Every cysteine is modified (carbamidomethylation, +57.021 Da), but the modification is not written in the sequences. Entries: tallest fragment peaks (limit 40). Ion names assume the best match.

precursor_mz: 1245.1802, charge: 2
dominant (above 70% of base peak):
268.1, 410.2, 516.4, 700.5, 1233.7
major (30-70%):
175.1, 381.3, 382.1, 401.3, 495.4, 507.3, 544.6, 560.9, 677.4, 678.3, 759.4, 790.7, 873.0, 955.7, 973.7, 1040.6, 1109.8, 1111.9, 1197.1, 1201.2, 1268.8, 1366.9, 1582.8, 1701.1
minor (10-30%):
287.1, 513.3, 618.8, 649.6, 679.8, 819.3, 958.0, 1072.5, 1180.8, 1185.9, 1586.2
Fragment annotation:
* 175.1 = y1 +R
* 401.3 = y3 +LI
* 516.4 = y4 +D
* 700.5 = y6 +AI
* 1109.8 = y10
* 1180.8 = y11 +A
* 1040.6 = y20²⁺
* 410.2 = b4
* 507.3 = b5 +P
* 677.4 = b7 +AV
Proposed peptide: [Gln->pyro-Glu]-QGQIPAVIYGGNQAPQAIAIDLIR
P(correct): 90%
PTMs: cyclisation to pyroglutamate on the N-terminus
Formula: C112H181N31O33
Monoisotopic mass: 2488.3438 Da
Mass error: +0.8 ppm
Bonds covered: 9 of 23
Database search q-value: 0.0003

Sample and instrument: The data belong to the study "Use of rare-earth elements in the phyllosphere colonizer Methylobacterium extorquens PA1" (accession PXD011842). The sample comes from Methylorubrum extorquens PA1. Conditions of this sample: strain: PA1; material: bacterial cells. Protease: trypsin. Run on Orbitrap Fusion, fragmented with HCD. Fragment masses are of low resolution, good to about 0.5 m/z.